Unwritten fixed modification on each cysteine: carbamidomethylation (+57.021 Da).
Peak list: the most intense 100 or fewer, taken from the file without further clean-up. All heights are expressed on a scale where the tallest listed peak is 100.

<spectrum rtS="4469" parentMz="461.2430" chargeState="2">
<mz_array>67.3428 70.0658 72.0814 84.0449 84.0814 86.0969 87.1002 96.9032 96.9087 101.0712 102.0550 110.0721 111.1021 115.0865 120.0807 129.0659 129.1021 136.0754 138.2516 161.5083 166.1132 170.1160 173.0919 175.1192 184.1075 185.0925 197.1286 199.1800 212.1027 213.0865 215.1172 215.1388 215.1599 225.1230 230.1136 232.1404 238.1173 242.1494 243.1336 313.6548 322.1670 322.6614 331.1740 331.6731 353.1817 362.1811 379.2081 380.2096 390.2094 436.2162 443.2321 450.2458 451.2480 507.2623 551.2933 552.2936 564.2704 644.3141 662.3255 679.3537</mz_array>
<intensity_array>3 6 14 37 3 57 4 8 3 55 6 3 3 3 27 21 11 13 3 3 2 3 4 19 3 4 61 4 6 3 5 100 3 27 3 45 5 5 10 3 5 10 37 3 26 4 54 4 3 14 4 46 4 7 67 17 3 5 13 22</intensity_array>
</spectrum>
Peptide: EIQTAFGR 0.99
Error: -0.1 ppm
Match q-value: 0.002
Specificity: one end was not made by the enzyme
Order taken from the database: E1-I2
Fragment assignments: 84.0449 (imm E-H2O), 86.0969 (imm L/I), 87.1002 (imm L/I iso1), 101.0712 (imm Q), 102.0550 (a1), 120.0807 (imm F), 173.0919 (int TA), 175.1192 (y1), 212.1027 (int QT-H2O), 215.1388 (a2), 225.1230 (b2-H2O), 230.1136 (int QT), 232.1404 (y2), 242.1494 (int IQ), 243.1336 (b2), 331.1740 (y6-H2O^2), 331.6731 (y6-H2O^2 iso1), 353.1817 (b3-H2O), 362.1811 (y3-NH3), 379.2081 (y3), 380.2096 (y3 iso1), 450.2458 (y4), 451.2480 (y4 iso1), 551.2933 (y5), 552.2936 (y5 iso1), 662.3255 (y6-NH3), 679.3537 (y6)

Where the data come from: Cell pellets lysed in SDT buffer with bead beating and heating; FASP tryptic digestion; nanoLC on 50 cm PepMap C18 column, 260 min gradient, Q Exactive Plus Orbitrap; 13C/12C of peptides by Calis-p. Sample conditions: organism: cyanobacterial consortium (Candidatus Phormidium alkaliphilum with heterotrophic bacteria); material: cell pellet; treatment: 13C-bicarbonate (2% 13C); setting: stirred photobioreactor, 16:8 h light:dark. enzyme=trypsin. Fragment ions were generated by HCD.